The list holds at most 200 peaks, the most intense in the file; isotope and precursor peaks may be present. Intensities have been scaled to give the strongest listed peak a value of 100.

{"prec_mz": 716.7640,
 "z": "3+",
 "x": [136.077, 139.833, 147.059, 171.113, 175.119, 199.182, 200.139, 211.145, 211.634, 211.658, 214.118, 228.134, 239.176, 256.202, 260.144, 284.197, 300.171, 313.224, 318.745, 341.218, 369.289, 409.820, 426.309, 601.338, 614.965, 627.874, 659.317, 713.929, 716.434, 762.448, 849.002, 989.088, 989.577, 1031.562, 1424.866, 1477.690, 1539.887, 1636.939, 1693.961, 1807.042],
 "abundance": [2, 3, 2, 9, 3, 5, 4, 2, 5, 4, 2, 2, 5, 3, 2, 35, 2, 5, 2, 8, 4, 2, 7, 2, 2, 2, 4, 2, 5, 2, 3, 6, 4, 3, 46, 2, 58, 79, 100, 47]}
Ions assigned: 175.119 y1, 199.182 a2, 256.202 a3, 284.197 b3, 713.929 b13^2
Likeliest peptide: IIGIFIQTIGIRTKPHANR
P(correct): 60%
Next best: none

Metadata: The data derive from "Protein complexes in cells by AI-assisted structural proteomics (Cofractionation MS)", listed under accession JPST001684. Organism of origin: Bacillus subtilis subsp. subtilis str. 168. B. subtilis 168 cells crosslinked in cell with DSSO or untreated, lysed, native size-exclusion co-fractionation, trypsin digestion, C18 cleanup; label-free LC-MS/MS on Q Exactive HF with Ultimate 3000, 90 min gradient; MaxQuant peak lists. Sample details: strain: 168. The proteins had been digested by trypsin.